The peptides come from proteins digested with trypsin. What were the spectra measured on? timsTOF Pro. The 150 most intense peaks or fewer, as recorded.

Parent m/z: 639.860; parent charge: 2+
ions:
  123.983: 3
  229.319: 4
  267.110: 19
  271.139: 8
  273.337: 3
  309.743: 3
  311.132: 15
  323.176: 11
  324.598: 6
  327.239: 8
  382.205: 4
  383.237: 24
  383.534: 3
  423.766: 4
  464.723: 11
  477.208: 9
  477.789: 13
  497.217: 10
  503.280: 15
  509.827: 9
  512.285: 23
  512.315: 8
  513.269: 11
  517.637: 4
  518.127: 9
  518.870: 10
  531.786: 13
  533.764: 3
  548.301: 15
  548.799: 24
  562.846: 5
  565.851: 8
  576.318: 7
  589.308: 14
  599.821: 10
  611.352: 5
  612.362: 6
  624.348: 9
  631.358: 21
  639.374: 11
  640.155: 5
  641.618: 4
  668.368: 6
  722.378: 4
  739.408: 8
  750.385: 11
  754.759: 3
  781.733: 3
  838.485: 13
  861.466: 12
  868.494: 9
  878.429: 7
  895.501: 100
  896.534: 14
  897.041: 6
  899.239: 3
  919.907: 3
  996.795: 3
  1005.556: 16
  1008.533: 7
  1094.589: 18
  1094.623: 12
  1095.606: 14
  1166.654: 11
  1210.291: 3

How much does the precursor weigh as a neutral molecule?
1277.705 Da, from (m/z − 1.00728) × 2.

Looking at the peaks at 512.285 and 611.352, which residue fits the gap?
With a residue mass of 99.068, valine (V) matches the gap of 99.067.

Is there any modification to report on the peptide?
No.

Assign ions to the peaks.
[(383.237, "y3 +HVK"), (512.285, "y4 +E"), (611.352, "y5 +V"), (739.408, "y6 +Q"), (838.485, "y7 +V"), (895.501, "y8 +G"), (1094.589, "y10 +AQ"), (668.368, "b7"), (722.378, "y6-NH3"), (1005.556, "y9-H2O"), (503.280, "y9-H2O 2+"), (631.358, "precursor-NH3 2+"), (271.139, "internal-AAQ")]

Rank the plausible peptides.
LAAQGVQVEHVK
Est. probability: 99%
Alternative assignments: none

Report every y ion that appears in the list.
y3, y4, y5, y6, y7, y8 and y10.

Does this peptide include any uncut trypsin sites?
There are none.

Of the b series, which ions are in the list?
b7.

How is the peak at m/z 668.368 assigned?
m/z 668.368 is labelled b7, which refers to the first 7 residues (LAAQGVQ), charge 1+.